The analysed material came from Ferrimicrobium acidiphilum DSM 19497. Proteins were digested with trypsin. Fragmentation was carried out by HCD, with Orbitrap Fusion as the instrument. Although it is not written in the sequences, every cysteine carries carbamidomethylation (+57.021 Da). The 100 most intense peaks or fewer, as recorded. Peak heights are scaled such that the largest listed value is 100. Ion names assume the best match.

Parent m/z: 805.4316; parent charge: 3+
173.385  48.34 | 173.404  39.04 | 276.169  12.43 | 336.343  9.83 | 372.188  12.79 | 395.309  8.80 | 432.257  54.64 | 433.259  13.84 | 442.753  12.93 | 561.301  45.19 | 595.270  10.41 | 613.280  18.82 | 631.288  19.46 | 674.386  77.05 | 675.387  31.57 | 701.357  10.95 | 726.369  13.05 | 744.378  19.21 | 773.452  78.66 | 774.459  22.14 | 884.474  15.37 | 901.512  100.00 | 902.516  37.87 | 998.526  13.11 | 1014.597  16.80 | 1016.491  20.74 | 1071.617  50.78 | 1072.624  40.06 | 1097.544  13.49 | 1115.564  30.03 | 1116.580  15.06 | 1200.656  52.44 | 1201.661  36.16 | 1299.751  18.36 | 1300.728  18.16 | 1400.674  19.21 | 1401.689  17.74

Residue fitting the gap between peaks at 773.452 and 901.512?
Observed 128.060, residue mass 128.059, matched to glutamine (Q).

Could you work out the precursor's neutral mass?
By the relation M = (m/z − 1.00728) × 3, M is 2413.273 Da.

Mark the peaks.
- 276.169: y2
- 432.257: y4
- 561.301: y5
- 674.386: y6
- 773.452: y7
- 901.512: y8
- 1014.597: y9
- 1071.617: y10
- 1200.656: y11
- 631.288: b6
- 744.378: b7
- 1016.491: b10
- 1115.564: b11
- 884.474: y8-NH3
- 442.753: y8-NH3²⁺
- 613.280: b6-H2O
- 726.369: b7-H2O
- 1097.544: b11-H2O
- 372.188: internal GSQV
- 433.259: y4+i
- 675.387: y6+i
- 774.459: y7+i
- 902.516: y8+i
- 1072.624: y10+i
- 1201.661: y11+i

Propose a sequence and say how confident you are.
* AETLSEIGSQVVEGIQVIEGVTR (confidence 0.99)

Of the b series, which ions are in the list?
b6, b7, b10 and b11.

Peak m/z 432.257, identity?
Peak at m/z 432.257, assigned y4: the last 4 residues (GVTR), charge 1+.